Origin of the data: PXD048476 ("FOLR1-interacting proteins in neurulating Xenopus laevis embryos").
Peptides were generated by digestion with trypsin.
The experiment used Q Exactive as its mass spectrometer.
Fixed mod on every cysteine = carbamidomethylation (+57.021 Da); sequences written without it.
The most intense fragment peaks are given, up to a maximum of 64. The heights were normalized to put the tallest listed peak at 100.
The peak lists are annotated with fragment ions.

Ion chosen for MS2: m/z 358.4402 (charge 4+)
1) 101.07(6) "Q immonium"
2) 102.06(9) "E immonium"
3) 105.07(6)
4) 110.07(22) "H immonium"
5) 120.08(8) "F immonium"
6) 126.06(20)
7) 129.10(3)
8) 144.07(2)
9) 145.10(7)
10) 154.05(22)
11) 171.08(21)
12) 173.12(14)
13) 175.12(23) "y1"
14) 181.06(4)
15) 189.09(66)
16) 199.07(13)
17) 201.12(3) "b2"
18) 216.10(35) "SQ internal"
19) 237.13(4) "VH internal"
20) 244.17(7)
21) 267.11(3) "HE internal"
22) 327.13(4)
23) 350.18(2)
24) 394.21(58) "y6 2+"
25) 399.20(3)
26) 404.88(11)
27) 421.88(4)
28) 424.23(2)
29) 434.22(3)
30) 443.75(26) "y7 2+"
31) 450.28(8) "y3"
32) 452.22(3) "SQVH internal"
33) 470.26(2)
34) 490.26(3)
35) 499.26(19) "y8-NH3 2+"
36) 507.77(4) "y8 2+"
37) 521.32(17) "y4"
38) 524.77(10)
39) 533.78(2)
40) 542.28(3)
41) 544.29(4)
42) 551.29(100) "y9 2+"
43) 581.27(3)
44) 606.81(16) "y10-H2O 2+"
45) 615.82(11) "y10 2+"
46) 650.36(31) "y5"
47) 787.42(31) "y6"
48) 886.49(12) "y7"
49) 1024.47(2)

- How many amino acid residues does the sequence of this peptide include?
  The peptide is 12 residues long.

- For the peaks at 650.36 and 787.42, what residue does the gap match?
  The difference is 137.06, which corresponds to histidine (H), residue mass 137.06.

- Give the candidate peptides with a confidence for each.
  LSESQVHEAFKR (high)

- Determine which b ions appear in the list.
  b2.

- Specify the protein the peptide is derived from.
  Serine protease inhibitor A6 (serpina6, Q00387), residues 132 to 143.